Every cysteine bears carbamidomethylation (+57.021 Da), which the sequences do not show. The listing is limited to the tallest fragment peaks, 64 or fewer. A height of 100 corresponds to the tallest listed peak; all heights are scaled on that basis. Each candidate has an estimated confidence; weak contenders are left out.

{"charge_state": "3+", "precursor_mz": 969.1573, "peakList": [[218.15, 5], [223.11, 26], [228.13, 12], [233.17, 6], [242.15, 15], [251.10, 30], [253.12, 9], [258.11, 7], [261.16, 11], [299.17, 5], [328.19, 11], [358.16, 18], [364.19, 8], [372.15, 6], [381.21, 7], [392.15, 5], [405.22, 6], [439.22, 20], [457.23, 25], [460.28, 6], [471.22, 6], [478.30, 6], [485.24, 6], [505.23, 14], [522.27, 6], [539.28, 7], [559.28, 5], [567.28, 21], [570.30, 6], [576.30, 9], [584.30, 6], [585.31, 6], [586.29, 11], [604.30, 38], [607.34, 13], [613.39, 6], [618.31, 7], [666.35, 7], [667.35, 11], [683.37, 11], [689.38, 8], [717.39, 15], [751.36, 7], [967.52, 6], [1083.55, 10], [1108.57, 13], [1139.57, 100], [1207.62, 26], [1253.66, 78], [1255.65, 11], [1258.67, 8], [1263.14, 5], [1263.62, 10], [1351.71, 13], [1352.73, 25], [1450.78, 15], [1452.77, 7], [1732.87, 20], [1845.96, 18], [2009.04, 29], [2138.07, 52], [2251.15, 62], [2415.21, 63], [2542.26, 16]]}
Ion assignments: {"y2": 218.15, "y4": 478.30, "y5": 607.34, "y15": 1732.87, "y16": 1845.96, "y17": 2009.04, "y18": 2138.07, "y19": 2251.15, "y20++": 1207.62, "y21": 2542.26, "b2": 251.10, "b3": 364.19, "y21-NH3++": 1263.14, "b6-NH3": 751.36, "a2": 223.11, "internal YLQ": 405.22}
ID: SYLQYLEYLNQNRPAPNAYELFAK
Certainty: probable
PTMs: none; Elemental formula: C135H197N33O39; Monoisotopic mass: 2904.4446 Da; Intensity explained: 31%; Cleavages seen: 11 of 23; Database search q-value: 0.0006; Protein: Protein arginine N-methyltransferase 5 (prmt5, Q503E3); Residues: 275-298; Organism: Danio rerio; Measured neutral mass: 2904.450 Da; Residues whose order the peaks leave open: S1-Y2, N10-Y19, L21-F22, A23-K24

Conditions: The biological source of the sample is Danio rerio. Sample conditions: material: regenerating mandible tissue. The protein sample was treated with trypsin for digestion. Instrument of acquisition: Q Exactive HF. The software merged each recognised isotope cluster into one peak at charge 1.